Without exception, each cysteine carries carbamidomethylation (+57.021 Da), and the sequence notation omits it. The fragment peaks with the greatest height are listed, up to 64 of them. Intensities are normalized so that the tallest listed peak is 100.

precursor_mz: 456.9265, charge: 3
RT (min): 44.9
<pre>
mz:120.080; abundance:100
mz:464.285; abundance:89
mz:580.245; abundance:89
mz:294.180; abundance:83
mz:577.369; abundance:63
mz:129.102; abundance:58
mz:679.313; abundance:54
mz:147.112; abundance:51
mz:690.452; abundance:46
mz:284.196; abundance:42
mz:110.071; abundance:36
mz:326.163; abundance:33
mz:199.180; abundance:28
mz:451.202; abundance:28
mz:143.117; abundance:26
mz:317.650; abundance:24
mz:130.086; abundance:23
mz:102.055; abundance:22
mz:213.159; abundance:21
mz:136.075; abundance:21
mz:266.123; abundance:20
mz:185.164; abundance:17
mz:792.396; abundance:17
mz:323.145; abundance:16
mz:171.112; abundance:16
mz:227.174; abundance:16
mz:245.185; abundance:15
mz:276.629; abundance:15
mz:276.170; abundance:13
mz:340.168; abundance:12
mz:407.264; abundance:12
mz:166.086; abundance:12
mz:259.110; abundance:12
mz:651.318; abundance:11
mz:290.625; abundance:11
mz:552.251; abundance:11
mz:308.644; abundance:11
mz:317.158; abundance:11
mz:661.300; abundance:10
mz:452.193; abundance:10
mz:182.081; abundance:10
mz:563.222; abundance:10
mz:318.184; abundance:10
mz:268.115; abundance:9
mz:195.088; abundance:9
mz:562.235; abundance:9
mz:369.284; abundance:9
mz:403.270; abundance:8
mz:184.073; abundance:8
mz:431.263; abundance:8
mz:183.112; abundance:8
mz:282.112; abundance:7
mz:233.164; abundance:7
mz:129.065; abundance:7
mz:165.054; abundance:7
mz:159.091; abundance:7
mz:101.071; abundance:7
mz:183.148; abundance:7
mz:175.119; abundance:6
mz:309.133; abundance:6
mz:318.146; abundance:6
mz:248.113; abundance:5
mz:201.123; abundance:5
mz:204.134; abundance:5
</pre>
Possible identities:
- AGHGQEVLIGLFK (99%)
Modifications: none
Explained intensity: 79%
Bond coverage: 11 of 12
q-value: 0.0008
Termini: one end was not made by the enzyme
Residues the ladder does not order: A1-G2
Explained peaks:
101.071 a2
102.055 Imm-E
110.071 Imm-H
120.080 Imm-F
129.065 b2
129.102 y1-18
130.086 y1-17
143.117 internal IG-28
147.112 y1
171.112 internal IG
185.164 internal VL-28
195.088 internal GH
199.180 internal LI-28
204.134 y3^2+
213.159 internal VL
227.174 internal LI
248.113 b3-18
266.123 b3
276.170 y2-18
282.112 b6-17^2+
284.196 internal LIG
290.625 b6^2+
294.180 y2
323.145 b4
407.264 y3
431.263 internal IGLF
451.202 b5
464.285 y4
552.251 a6
562.235 b6-18
563.222 b6-17
577.369 y5
580.245 b6
651.318 a7
661.300 b7-18
679.313 b7
690.452 y6
792.396 b8

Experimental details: Experimental condition: material: liver. The protease here was trypsin. MS/MS fragmentation: HCD.